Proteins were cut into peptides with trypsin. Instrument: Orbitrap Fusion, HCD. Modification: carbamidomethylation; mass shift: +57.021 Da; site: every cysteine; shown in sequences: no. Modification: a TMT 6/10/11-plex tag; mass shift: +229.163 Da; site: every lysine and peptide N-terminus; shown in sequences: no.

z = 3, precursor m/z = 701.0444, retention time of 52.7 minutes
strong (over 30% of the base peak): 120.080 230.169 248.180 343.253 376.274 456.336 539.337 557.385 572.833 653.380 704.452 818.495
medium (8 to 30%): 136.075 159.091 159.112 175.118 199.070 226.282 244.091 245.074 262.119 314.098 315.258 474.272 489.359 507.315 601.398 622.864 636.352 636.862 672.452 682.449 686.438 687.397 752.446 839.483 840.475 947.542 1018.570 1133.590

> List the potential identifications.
{"LITFNEADESVNYK": "firm"}

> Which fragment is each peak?
376.274 y1; 539.337 y2; 653.380 y3; 752.446 y4; 839.483 y5; 343.253 b1; 456.336 b2; 557.385 b3; 704.452 b4; 818.495 b5; 947.542 b6; 1018.570 b7; 1133.590 b8; 636.352 y3-NH3; 686.438 b4-H2O; 315.258 a1; 244.091 internal NE; 245.074 internal DE; 262.119 internal FN; 120.080 immonium F; 136.075 immonium Y; 230.169 whole tag

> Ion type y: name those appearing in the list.
y1, y2, y3, y4 and y5.

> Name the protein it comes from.
BTB/POZ domain-containing protein KCTD18 (KCTD18, Q6PI47), residues 257 to 270.